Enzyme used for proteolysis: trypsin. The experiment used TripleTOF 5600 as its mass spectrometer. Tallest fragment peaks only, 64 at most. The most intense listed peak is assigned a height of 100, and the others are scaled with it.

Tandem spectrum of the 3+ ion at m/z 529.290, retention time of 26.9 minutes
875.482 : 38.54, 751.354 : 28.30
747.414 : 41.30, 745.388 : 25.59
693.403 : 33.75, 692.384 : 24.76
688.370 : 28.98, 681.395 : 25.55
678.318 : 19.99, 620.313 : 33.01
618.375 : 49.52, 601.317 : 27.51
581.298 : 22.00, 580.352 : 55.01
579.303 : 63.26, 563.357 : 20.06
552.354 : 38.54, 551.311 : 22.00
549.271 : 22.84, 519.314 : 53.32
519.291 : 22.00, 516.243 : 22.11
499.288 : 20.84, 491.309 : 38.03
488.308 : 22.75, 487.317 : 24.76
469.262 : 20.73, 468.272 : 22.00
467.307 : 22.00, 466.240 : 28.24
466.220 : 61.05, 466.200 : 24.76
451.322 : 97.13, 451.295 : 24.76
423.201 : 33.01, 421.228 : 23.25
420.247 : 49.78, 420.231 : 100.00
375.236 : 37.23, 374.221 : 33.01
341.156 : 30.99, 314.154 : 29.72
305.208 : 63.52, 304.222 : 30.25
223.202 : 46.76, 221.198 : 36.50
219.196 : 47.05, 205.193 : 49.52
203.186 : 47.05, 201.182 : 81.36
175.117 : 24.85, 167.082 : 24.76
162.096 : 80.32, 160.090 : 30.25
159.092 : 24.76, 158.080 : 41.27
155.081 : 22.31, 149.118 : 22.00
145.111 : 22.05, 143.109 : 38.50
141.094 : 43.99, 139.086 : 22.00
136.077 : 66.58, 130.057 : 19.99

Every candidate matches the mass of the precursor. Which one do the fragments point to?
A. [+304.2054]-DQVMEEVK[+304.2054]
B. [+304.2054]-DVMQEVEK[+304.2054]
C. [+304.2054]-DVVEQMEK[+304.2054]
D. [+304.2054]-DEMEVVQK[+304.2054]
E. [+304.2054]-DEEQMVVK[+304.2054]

The peptide is [+304.2054]-DVVEQMEK[+304.2054] (C). For the b and y ions, the match counts are 2 for A, 4 for B, 8 for C, 2 for D and 3 for E.

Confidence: firm, 99%
Peak annotations:
- 420.231: y4++
- 420.247: b1+
- 451.322: y1+
- 491.309: a2+
- 519.314: b2+
- 580.352: y2+
- 618.375: b3+
- 693.403: y3-H2O+
- 747.414: b4+
- 875.482: b5+